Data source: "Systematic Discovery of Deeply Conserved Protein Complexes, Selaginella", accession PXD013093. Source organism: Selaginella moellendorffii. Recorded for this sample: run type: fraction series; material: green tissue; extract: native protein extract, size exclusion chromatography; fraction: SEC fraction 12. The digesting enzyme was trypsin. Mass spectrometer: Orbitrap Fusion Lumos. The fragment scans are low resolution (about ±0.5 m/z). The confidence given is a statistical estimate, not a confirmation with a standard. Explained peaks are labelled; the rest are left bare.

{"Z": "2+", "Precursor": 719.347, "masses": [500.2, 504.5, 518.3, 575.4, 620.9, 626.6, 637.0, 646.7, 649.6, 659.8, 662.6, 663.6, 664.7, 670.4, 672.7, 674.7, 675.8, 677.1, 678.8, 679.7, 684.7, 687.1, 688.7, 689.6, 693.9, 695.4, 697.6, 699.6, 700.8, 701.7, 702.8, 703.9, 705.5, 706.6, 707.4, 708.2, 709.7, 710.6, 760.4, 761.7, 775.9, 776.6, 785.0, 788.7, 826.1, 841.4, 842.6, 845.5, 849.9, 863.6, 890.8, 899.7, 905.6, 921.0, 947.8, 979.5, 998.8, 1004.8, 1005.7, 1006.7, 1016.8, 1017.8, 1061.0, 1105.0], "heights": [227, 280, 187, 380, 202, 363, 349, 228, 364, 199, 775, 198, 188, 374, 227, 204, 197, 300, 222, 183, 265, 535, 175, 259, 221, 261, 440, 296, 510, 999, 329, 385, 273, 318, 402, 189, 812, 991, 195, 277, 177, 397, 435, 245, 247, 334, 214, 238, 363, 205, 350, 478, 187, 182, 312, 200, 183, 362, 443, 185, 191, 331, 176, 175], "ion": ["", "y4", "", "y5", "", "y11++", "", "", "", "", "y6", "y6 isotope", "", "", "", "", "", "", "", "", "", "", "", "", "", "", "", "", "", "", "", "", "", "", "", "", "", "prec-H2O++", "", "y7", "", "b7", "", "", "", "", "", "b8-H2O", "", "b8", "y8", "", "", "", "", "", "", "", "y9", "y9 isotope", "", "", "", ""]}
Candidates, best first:
  GEFVDEVSATVER	99%
Calculated mass: 1436.6783 Da
Matched intensity: 25%
Cleavages seen: 7 of 12
From protein: ROCO family protein (SELMODRAFT_448941, D8TBG3)
Species: Selaginella moellendorffii
Order not shown by the fragments: G1-E2, F3-V4, T10-R13